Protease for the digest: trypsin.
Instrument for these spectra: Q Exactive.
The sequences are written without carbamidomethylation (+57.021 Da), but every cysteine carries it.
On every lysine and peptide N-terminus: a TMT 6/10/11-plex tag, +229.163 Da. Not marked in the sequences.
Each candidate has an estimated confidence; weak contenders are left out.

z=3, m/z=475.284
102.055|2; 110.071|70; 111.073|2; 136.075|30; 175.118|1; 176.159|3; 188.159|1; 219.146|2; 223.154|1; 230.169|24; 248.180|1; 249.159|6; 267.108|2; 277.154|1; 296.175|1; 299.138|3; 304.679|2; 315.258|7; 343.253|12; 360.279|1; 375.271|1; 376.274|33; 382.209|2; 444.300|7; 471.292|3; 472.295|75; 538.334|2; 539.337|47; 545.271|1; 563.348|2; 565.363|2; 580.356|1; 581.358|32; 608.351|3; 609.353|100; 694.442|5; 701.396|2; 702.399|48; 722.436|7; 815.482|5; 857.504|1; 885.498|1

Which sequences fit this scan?
1. IEHIYYK (confidence 99%)

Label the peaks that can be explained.
102.055 [Imm-E] | 110.071 [Imm-H] | 111.073 [Imm-H M+1] | 136.075 [Imm-Y] | 230.169 [cleaved tag] | 249.159 [internal IY-CO] | 267.108 [internal EH] | 277.154 [internal IY] | 296.175 [b(3)-H2O^2] | 315.258 [a(1)] | 343.253 [b(1)] | 376.274 [y(1)] | 444.300 [a(2)] | 472.295 [b(2)] | 539.337 [y(2)] | 581.358 [a(3)] | 609.353 [b(3)] | 694.442 [a(4)] | 702.399 [y(3)] | 722.436 [b(4)] | 815.482 [y(4)] | 857.504 [a(5)] | 885.498 [b(5)]

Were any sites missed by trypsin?
Zero.

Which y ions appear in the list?
y1, y2, y3 and y4.

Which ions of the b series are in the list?
b1, b2, b3, b4 and b5.

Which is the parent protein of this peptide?
PCI domain-containing protein (NEMVEDRAFT_v1g20376, A7S347), residues 453 to 459 (other genes whose proteins hold it: 1).